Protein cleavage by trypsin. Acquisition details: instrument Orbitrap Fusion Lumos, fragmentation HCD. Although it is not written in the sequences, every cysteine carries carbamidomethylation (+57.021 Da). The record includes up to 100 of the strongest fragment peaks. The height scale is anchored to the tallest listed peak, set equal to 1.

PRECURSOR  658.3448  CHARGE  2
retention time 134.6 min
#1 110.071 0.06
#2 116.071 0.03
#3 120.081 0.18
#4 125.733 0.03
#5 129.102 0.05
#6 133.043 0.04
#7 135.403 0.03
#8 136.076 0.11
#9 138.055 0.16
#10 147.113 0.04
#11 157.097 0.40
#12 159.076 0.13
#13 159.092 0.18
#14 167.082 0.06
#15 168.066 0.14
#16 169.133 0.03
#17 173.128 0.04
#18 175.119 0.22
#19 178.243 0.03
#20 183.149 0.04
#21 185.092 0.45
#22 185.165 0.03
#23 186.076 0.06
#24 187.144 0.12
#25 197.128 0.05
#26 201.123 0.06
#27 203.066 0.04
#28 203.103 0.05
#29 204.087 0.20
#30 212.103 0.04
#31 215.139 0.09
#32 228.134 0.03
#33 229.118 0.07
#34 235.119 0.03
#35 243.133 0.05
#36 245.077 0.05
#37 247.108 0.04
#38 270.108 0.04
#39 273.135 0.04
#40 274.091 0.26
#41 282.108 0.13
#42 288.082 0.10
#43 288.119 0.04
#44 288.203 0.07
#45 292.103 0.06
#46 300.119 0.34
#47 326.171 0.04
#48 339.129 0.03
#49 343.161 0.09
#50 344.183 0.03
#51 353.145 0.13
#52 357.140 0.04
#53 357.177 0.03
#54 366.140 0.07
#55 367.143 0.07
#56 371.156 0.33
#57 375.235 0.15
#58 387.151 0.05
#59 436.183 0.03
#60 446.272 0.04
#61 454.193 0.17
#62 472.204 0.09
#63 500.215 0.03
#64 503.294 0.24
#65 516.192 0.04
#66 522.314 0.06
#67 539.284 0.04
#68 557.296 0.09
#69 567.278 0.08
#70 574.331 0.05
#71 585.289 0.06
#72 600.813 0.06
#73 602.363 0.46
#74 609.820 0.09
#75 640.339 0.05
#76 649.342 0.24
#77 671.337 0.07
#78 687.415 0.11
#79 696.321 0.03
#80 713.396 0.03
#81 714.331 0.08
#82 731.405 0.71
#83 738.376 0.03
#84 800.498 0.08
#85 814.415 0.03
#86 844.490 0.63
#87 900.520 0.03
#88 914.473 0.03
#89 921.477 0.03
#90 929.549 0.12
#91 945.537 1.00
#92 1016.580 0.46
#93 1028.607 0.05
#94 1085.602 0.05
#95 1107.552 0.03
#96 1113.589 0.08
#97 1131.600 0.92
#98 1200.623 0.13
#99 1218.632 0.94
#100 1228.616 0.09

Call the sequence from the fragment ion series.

Precursor m/z 658.3448, charge 2+, neutral mass 1314.675 Da.

y series, reading in from the C-terminus, initial value water plus a proton (19.018):
y1 175.119: +156.101 = R
y2 288.203: +113.084 = L/I
y3 375.235: +87.032 = S
y4 503.294: +128.059 = Q
y5 602.363: +99.069 = V
y6 731.405: +129.042 = E
y7 844.490: +113.085 = L/I
y8 945.537: +101.047 = T
y9 1016.580: +71.043 = A
y10 1131.600: +115.020 = D
y11 1218.632: +87.032 = S
Gap between the last y ion and the whole peptide (MH+): 97.05 = P

Starting from a proton (1.007), the b series reads from the N-terminus:
b2 185.092: +184.085 = a gap that could be P + S
b3 300.119: +115.027 = D
b4 371.156: +71.037 = A
b5 472.204: +101.048 = T
b6 585.289: +113.085 = L/I
b7 714.331: +129.042 = E

Peptide match PSDATLEVQSLR; calc. mass 1314.678 Da. The masses do not tell L from I, so that choice is not read from the ladders.

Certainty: 99%
Matched peaks: 945.537 (y8); 1218.632 (y11); 1131.600 (y10); 731.405 (y6); 844.490 (y7); 1016.580 (y9); 602.363 (y5); 185.092 (b2); 157.097 (a2); 300.119 (b3); 371.156 (b4); 649.342 (prec-H2O^2); 503.294 (y4); 175.119 (y1); 454.193 (b5-H2O); 375.235 (y3); 353.145 (b4-H2O); 282.108 (b3-H2O); 1200.623 (y11-H2O); 187.144 (TL-CO internal); 472.204 (b5); 215.139 (TL internal); 343.161 (a4); 557.296 (y10-H2O^2); 609.820 (y11^2); 567.278 (b6-H2O); 714.331 (b7); 1113.589 (y10-H2O); 288.203 (y2); 229.118 (EV internal); 201.123 (SL internal); 585.289 (b6); 167.082 (b2-H2O); 600.813 (y11-H2O^2); 243.133 (LE internal); 197.128 (TL-H2O internal); 288.119 (DAT internal); 173.128 (SL-CO internal); 326.171 (TLE-H2O internal); 203.066 (SD internal); 270.108 (DAT-H2O internal); 696.321 (b7-H2O); 228.134 (VQ internal); 357.177 (EVQ internal); 344.183 (TLE internal); 713.396 (y6-H2O)